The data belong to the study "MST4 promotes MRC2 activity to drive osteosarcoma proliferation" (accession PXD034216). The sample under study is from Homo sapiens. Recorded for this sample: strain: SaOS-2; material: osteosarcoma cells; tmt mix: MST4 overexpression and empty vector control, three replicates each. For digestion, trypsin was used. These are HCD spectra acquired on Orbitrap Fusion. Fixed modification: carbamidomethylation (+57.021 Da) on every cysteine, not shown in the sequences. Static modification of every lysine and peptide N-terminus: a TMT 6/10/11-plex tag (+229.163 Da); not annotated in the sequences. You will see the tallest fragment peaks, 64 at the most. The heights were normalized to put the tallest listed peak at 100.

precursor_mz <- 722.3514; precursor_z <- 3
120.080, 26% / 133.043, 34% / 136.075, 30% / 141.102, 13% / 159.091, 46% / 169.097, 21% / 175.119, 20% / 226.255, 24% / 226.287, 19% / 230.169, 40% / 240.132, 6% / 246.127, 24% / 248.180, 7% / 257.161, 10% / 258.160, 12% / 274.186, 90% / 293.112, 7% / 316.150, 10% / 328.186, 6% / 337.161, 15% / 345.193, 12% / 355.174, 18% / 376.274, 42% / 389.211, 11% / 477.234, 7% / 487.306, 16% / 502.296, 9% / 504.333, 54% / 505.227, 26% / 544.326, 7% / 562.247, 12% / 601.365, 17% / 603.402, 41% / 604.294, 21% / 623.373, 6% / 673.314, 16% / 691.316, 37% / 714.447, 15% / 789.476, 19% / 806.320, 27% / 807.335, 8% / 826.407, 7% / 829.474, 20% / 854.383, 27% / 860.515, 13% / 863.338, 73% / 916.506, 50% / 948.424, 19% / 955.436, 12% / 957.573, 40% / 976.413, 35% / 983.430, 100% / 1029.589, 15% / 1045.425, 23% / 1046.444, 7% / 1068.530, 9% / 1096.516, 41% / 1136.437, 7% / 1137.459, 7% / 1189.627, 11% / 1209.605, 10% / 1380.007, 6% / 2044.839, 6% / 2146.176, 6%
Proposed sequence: DCGEDGLCISDLVLDVR
Confidence in the match: secure
PTMs: only the fixed ones; Theoretical neutral mass: 2164.0343 Da; Precursor mass error: -0.9 ppm; Taxon: Homo sapiens; Measured neutral mass: 2164.032 Da
Assigned peaks:
- y2, 274.186
- b6, 863.338
- y8, 916.506
- cleaved tag, 230.169
- b7, 976.413
- imm. C(cam), 133.043
- b5, 806.320
- b2, 505.227
- y1, 175.119
- y7, 829.474
- a7, 948.424
- y5, 601.365
- y9, 1029.589
- y6, 714.447
- b3, 562.247
- b1, 345.193
- y3, 389.211
- y10, 1189.627
- int. ISD, 316.150
- y2-NH3, 257.161
- y4, 502.296
- a2, 477.234
- int. DLV, 328.186